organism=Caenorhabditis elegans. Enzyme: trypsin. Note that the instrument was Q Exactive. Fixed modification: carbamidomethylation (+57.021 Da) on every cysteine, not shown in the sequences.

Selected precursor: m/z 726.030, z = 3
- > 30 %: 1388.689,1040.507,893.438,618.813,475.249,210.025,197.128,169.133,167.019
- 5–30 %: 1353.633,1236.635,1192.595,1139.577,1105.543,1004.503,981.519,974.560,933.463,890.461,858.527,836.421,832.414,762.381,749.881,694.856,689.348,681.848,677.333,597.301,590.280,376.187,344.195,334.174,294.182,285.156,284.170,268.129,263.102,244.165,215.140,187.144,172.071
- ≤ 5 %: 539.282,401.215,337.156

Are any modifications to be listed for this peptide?
No, none to report.

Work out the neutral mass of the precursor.
Result 2175.068 Da; calc: (m/z − 1.00728) × 3.

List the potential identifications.
NGIDFIQPVSTATFQCIHK
Estimated confidence: confident, 99%

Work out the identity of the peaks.
- 172.07: b2
- 268.13: b3-NH3
- 284.17: y2
- 285.16: b3
- 376.19: int IDF
- 694.86: y12++
- 749.88: y13-H2O++
- 832.41: y6
- 933.46: y7
- 1004.50: y8
- 1105.54: y9
- 1192.60: y10
- 1388.69: y12